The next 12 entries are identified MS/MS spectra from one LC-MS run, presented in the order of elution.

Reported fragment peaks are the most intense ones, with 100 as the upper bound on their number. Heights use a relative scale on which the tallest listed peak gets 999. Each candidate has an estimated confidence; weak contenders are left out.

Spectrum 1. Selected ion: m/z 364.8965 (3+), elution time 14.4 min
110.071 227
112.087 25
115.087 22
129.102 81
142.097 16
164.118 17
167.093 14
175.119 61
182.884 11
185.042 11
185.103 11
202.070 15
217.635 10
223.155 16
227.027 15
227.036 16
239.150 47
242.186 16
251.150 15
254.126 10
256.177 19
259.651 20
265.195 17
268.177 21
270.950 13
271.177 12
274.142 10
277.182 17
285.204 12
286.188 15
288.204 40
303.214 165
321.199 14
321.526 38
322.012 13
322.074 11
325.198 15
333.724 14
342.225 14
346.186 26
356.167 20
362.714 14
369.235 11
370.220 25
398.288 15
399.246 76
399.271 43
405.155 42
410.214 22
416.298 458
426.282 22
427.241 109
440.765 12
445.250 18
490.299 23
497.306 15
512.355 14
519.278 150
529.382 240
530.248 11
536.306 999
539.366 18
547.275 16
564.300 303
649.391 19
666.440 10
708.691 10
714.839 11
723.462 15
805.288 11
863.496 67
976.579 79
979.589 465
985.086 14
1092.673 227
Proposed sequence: VRNGHIKRI [0.99]
Molecular formula: C47H85N19O11; Taxon: Homo sapiens
Fragment ions: y2 288.204, y3 416.298, y4 529.382, y4(2+) 265.195, y5 666.440, y5(2+) 333.724, y6 723.462, y8(2+) 497.306, b2 256.177, b3 370.220, b4 427.241, b5 564.300, y2-NH3 271.177, y3-H2O 398.288, y3-NH3 399.271, y4-NH3 512.355, y8-NH3 976.579, b2-NH3 239.150, b4-NH3 410.214, b5-NH3 547.275, b5-NH3(2+) 274.142, a3 342.225, a4 399.246, a5 536.306, p 1092.673, imm H 110.071, imm R-NH3 112.087

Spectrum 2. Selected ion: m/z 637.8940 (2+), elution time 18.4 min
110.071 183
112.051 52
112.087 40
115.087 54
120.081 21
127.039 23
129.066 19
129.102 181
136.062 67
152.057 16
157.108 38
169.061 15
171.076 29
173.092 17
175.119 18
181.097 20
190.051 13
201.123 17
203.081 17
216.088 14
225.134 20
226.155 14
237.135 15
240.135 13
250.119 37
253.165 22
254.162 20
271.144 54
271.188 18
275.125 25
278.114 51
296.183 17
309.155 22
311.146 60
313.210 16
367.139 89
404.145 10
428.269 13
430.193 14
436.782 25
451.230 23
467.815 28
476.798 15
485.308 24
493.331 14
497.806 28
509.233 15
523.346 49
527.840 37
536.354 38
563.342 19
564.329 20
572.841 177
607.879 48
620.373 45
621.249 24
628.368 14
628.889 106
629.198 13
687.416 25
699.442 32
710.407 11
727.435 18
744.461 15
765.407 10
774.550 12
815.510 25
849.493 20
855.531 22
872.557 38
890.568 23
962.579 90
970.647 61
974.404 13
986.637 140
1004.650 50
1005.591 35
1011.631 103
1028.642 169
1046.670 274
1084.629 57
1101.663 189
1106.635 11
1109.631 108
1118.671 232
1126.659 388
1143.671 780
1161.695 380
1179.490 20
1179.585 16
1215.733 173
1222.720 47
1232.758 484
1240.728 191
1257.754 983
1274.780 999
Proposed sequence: RRFKGVKRDL [0.99]
Molecular formula: C56H99N21O13; Taxon: Homo sapiens
Fragment ions: y6 687.416, y7 815.510, y8 962.579, y9 1118.671, b2 313.210, b6 744.461, b7 872.557, b7(2+) 436.782, y9-NH3 1101.663, b2-NH3 296.183, b5-NH3 628.368, b6-NH3 727.435, b7-NH3 855.531, b7-NH3(2+) 428.269, b8-NH3 1011.631, b9-NH3 1126.659, b9-H2O(2+) 563.342, p-H2O(2+) 628.889, p 1274.780, imm R-NH3 112.087, imm F 120.081

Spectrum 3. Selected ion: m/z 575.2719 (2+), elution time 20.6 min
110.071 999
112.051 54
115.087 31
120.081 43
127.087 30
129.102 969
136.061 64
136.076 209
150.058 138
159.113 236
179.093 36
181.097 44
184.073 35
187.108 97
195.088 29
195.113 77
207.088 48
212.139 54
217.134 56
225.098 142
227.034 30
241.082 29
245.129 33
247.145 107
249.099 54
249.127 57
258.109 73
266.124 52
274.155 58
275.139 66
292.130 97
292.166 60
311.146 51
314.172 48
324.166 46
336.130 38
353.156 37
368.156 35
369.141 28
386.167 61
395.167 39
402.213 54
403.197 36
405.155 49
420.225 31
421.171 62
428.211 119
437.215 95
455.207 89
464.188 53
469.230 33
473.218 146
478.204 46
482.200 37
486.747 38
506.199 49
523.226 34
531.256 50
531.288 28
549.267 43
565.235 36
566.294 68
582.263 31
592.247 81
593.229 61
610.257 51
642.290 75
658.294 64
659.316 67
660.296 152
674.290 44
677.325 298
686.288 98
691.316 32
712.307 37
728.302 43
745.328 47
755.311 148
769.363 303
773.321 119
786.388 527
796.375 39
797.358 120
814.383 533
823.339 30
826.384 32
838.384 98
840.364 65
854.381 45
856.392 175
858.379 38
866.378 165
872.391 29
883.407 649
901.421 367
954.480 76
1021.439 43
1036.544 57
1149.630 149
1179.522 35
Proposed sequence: KYQEQHSVM [0.99]
Molecular formula: C49H76N14O16S; Taxon: Homo sapiens
Fragment ions: y1 150.058, y2 249.127, y4 473.218, y7 858.379, y8 1021.439, b2 292.166, b3 420.225, b4 549.267, b4(2+) 275.139, b5 677.325, b6 814.383, b7 901.421, y4-H2O 455.207, y6-H2O 712.307, y7-H2O 840.364, b2-H2O 274.155, b3-H2O 402.213, b3-NH3 403.197, b4-H2O 531.256, b5-H2O 659.316, b5-NH3 660.296, b6-H2O 796.375, b6-NH3 797.358, b7-H2O 883.407, a6 786.388, int SV-CO 159.113, int SV 187.108, int HS-H2O 207.088, int HS 225.098, int QE 258.109, int QH 266.124, int YQ 292.130, int HSV 324.166, int QHS 353.156, int QEQ-H2O 368.156, int QEQ 386.167, int EQH 395.167, int YQE 421.171, int EQHS 482.200, int QEQH 523.226, imm H 110.071, imm Y 136.076

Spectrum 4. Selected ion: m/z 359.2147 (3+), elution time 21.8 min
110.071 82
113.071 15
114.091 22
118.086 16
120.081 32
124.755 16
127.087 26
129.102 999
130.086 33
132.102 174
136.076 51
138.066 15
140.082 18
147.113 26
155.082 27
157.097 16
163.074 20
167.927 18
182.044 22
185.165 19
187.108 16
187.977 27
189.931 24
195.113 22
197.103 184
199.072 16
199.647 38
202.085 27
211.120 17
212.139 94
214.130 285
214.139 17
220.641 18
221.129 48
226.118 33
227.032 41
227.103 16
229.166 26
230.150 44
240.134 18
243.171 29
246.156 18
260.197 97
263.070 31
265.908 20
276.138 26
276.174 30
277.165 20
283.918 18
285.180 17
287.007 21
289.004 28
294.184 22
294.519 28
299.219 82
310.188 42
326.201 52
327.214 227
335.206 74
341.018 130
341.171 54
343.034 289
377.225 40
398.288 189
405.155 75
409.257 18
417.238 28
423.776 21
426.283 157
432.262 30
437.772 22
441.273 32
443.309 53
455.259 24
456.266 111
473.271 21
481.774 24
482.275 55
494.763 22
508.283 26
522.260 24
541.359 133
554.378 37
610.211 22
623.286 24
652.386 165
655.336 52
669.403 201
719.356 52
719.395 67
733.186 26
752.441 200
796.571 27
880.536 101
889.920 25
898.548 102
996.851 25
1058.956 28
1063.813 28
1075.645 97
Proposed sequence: GRLVKDM[+15.9949]KI [0.99]
Molecular formula: C46H86N14O13S; Taxon: Homo sapiens
Fragment ions: y1 132.102, y2 260.197, y4 522.260, b2 214.130, b3 327.214, b4 426.283, b5 554.378, b6 669.403, b6(2+) 335.206, y1-H2O 114.091, y2-NH3 243.171, b2-NH3 197.103, b3-NH3 310.188, b4-NH3 409.257, b6-H2O(2+) 326.201, b7-CH4SO 752.441, b8-CH4SO 880.536, a3 299.219, a4 398.288

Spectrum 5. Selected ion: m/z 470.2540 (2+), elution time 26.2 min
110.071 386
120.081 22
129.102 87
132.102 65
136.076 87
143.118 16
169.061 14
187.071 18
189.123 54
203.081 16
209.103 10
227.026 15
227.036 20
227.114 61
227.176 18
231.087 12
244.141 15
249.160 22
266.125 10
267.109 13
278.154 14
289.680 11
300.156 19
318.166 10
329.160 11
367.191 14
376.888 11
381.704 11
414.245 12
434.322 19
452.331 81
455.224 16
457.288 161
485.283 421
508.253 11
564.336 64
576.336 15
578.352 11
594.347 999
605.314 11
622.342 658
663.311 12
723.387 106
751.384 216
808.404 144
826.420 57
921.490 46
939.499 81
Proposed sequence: SRLGAHEGL [0.99]
Molecular formula: C39H66N14O13; Taxon: Homo sapiens
Fragment ions: y1 132.102, y2 189.123, y3 318.166, y4 455.224, b2 244.141, b4 414.245, b5 485.283, b6 622.342, b7 751.384, b8 808.404, y3-H2O 300.156, y5-H2O 508.253, b2-NH3 227.114, b6-NH3 605.314, b7-H2O(2+) 367.191, a5 457.288, a6 594.347, a7 723.387, p 939.499, int EG-H2O 169.061, int EG 187.071, int AH 209.103, int GAH 266.125, int HE 267.109, imm H 110.071

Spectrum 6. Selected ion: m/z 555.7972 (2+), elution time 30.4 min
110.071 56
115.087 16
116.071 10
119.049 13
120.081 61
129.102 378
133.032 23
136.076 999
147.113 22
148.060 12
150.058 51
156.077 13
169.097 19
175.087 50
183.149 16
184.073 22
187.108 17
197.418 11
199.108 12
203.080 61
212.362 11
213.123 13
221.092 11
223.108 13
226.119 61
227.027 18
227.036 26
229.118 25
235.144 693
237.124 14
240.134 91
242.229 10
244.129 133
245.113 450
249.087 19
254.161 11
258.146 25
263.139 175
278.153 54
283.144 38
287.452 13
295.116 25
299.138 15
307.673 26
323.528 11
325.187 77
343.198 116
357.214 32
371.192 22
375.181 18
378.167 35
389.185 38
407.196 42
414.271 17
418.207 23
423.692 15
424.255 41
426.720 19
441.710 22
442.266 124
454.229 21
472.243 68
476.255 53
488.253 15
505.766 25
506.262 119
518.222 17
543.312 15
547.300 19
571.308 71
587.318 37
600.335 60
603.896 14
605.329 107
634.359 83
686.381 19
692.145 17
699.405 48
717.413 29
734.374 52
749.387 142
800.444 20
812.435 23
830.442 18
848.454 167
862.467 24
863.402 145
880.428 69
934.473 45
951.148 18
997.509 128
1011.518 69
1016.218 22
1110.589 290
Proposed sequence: VYVDKVEKM [0.99]
Molecular formula: C50H83N11O15S; Taxon: Homo sapiens
Fragment ions: y1 150.058, y2 278.153, y3 407.196, y4 506.262, y5 634.359, y6 749.387, y7 848.454, y8 1011.518, b2 263.139, b5 605.329, y3-H2O 389.185, y4-H2O 488.253, y7-H2O 830.442, b5-H2O 587.318, b6-H2O 686.381, a2 235.144, p 1110.589, int VE 229.118, int EK-H2O 240.134, int DK 244.129, int EK 258.146, int VDK 343.198, int KVE 357.214, int YVD 378.167, int VDKV 442.266, int DKVE 472.243, imm Y 136.076

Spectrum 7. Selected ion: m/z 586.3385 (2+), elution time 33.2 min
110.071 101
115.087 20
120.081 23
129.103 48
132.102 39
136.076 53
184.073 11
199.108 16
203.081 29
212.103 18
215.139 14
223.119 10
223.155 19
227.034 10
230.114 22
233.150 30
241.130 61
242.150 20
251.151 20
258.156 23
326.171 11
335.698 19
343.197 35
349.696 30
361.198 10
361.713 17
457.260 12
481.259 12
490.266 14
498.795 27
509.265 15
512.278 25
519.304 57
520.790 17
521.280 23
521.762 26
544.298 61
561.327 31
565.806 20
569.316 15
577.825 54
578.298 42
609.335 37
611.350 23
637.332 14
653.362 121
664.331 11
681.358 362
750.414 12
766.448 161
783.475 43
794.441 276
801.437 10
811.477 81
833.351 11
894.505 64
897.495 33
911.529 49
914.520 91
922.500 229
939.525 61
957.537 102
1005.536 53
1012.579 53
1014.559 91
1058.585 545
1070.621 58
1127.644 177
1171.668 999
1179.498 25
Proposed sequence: TRFRHLQTL [0.99]
Molecular formula: C52H86N18O13
Fragment ions: y1 132.102, y2 233.150, y5 611.350, y7 914.520, y8 1070.621, b2 258.156, b4 561.327, b5(2+) 349.696, b7 939.525, b8(2+) 520.790, y2-H2O 215.139, y3-H2O 343.197, y7-NH3 897.495, b2-NH3 241.130, b4-NH3 544.298, b5-NH3 681.358, b6-NH3 794.441, b7-NH3 922.500, b8-NH3(2+) 512.278, a7 911.529, p-NH3(2+) 577.825, p 1171.668, imm H 110.071, imm F 120.081

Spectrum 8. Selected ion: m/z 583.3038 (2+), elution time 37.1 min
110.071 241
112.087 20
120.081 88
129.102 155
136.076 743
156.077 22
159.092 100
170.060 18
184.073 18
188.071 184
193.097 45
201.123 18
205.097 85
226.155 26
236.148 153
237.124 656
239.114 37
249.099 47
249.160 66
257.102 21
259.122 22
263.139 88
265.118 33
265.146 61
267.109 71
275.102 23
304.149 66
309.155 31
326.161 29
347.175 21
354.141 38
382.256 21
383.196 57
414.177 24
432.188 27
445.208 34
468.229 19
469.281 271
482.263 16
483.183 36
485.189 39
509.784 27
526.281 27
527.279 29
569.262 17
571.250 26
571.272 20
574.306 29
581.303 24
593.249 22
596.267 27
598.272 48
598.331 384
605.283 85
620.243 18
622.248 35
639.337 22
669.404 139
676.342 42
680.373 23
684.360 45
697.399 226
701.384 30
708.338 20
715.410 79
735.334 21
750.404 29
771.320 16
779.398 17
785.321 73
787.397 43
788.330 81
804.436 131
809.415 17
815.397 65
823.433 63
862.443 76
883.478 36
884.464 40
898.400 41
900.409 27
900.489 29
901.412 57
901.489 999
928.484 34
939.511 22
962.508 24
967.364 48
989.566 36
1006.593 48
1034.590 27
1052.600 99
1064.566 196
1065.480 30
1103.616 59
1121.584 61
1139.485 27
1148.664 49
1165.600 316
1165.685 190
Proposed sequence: TYPKRTDVW [0.99]
Molecular formula: C54H80N14O15; Taxon: Homo sapiens
Fragment ions: y1 205.097, y5 676.342, y6 804.436, y7 901.489, b2 265.118, b7 862.443, y7-H2O 883.478, y7-NH3 884.464, a2 237.124, p 1165.600, int PKR 382.256, int PKRTD 598.331, int PKRTDV 697.399, imm R-NH3 112.087, imm Y 136.076, imm W 159.092

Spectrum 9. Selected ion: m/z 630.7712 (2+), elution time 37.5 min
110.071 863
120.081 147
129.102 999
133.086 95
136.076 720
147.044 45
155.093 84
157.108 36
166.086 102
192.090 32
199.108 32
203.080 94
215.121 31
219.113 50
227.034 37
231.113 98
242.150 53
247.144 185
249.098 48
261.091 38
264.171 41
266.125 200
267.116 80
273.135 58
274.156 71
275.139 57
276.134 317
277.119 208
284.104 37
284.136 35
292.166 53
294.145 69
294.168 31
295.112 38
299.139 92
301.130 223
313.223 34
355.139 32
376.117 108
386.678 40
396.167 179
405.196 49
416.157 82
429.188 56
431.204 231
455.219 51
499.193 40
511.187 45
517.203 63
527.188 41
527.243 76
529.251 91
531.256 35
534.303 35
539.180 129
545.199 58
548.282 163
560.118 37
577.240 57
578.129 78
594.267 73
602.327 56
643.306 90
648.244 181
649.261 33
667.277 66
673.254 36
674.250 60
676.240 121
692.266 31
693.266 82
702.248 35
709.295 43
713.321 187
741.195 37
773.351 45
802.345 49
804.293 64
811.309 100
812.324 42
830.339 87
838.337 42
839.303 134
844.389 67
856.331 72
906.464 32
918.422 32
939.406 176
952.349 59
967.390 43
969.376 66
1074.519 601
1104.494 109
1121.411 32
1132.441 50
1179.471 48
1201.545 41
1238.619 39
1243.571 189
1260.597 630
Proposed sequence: KYMEDYHQF [0.99]
Molecular formula: C58H77N13O17S; Taxon: Homo sapiens
Fragment ions: y1 166.086, y2 294.145, y3 431.204, y4 594.267, y5 709.295, y6 838.337, y7 969.376, y8 1132.441, b2 292.166, b5 667.277, b6 830.339, b7 967.390, y2-H2O 276.134, y2-NH3 277.119, y4-NH3 577.240, y5-NH3 692.266, y7-NH3 952.349, b2-H2O 274.156, b2-NH3 275.139, b3-H2O 405.196, b5-H2O 649.261, b6-H2O 812.324, a2 264.171, a6 802.345, a7 939.406, int MED 376.117, int DYH 416.157, int YHQ 429.188, int YMED 539.180, int EDYH 545.199, imm H 110.071, imm F 120.081, imm Y 136.076

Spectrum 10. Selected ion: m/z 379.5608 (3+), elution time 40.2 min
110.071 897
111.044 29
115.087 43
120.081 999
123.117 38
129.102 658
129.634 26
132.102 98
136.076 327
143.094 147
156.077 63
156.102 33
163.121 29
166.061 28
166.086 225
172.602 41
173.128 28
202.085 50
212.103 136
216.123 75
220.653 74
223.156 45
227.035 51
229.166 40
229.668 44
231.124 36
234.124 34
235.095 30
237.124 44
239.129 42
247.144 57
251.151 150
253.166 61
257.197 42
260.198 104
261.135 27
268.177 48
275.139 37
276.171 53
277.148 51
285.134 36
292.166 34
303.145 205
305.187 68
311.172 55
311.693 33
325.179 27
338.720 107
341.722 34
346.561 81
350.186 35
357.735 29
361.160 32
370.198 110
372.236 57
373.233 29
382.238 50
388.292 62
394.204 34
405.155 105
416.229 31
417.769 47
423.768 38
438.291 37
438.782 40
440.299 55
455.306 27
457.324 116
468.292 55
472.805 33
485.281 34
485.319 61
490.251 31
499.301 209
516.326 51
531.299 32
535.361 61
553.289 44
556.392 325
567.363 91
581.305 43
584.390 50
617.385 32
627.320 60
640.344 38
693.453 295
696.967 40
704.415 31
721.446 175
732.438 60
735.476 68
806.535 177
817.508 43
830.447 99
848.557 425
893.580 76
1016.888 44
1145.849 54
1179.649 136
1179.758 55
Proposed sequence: KRSLVHLHF [0.99]
Molecular formula: C53H85N17O11; Taxon: Homo sapiens
Fragment ions: y1 166.086, y2 303.145, y3 416.229, y4 553.289, y4(2+) 277.148, b3 372.236, b4 485.319, b5 584.390, b6 721.446, b7(2+) 417.769, y2-H2O 285.134, b2-NH3 268.177, b4-NH3 468.292, b5-NH3 567.363, b6-NH3 704.415, b7-NH3 817.508, a4 457.324, a5 556.392, a6 693.453, imm H 110.071, imm F 120.081

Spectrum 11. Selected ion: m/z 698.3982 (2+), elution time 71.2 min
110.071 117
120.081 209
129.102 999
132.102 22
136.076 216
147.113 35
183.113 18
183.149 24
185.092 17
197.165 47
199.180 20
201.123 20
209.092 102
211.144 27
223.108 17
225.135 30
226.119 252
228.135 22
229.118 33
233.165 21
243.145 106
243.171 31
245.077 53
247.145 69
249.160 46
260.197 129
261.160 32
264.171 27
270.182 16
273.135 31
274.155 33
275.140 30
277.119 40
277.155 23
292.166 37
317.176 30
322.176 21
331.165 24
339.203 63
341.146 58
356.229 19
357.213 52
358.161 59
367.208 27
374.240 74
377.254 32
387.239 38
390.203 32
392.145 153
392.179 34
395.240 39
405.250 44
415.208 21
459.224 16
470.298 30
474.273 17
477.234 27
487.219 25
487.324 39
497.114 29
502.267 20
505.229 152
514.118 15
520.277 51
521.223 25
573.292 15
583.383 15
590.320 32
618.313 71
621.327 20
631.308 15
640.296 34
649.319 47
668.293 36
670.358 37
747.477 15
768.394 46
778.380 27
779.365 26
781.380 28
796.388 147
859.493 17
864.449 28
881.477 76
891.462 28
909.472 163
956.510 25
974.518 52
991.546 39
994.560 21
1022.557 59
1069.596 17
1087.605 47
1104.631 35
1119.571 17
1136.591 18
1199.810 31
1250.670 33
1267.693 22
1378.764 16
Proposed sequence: KYLDEFLLNKI [0.99]
Molecular formula: C67H106N14O18; Taxon: Homo sapiens
Fragment ions: y1 132.102, y2 260.197, y3 374.240, y4 487.324, y6 747.477, y8 991.546, y9 1104.631, y10 1267.693, b2 292.166, b3 405.250, b4 520.277, b5 649.319, b6 796.388, b7 909.472, b8 1022.557, b9 1136.591, y2-NH3 243.171, y3-H2O 356.229, y3-NH3 357.213, y4-NH3 470.298, y5-NH3 583.383, y7-NH3 859.493, y8-NH3 974.518, y9-NH3 1087.605, y10-NH3 1250.670, b2-H2O 274.155, b2-NH3 275.140, b3-H2O 387.239, b4-H2O 502.267, b5-H2O 631.308, b6-H2O 778.380, b6-NH3 779.365, b7-H2O 891.462, b9-NH3 1119.571, a2 264.171, a3 377.254, a5 621.327, a6 768.394, a7 881.477, a8 994.560, int LDE 358.161, int EFL 390.203, int DEF 392.145, int YLD 392.179, int LDEF 505.229, int YLDE 521.223, imm F 120.081, imm Y 136.076

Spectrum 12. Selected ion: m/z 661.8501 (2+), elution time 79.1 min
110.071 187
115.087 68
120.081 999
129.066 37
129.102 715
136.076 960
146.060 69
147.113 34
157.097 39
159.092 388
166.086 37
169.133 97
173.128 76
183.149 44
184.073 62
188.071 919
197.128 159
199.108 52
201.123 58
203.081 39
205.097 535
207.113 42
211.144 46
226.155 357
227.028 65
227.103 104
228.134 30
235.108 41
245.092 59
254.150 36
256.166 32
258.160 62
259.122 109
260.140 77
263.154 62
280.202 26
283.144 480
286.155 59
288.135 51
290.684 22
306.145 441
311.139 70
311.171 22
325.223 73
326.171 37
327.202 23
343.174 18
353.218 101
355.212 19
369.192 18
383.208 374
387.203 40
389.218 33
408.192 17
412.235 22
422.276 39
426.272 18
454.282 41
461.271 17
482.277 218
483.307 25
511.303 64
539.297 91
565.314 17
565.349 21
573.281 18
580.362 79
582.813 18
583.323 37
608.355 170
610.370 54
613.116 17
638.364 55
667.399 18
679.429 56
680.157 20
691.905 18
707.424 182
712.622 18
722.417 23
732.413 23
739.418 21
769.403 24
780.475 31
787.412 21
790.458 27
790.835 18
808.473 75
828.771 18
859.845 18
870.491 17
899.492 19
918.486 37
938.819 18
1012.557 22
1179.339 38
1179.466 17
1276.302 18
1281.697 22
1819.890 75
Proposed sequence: FYPKPVWVTW [0.99]
Molecular formula: C70H91N13O13; Taxon: Homo sapiens
Fragment ions: y1 205.097, y2 306.145, y6 787.412, y8 1012.557, b2 311.139, b3 408.192, b6 732.413, b7 918.486, y2-H2O 288.135, y3-H2O 387.203, y4-H2O 573.281, y6-H2O 769.403, a2 283.144, int KPV 325.223, int PVW 383.208, int YPK 389.218, int PKPV 422.276, int PVWV 482.277, int KPVW 511.303, int PVWVT 583.323, int PKPVW 608.355, int PKPVWV 707.424, imm F 120.081, imm Y 136.076, imm W 159.092

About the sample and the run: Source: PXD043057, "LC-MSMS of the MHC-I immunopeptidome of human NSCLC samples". Sample: Homo sapiens. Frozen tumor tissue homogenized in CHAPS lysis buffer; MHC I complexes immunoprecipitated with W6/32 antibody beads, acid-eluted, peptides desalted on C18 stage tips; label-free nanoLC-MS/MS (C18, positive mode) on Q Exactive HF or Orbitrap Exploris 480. Recorded for this sample: material: lung tumor tissue; clinical group: non-small cell lung carcinoma; extract: MHC class I immunoprecipitation (W6/32), eluted peptides. No digest: the peptides were measured without adding a protease.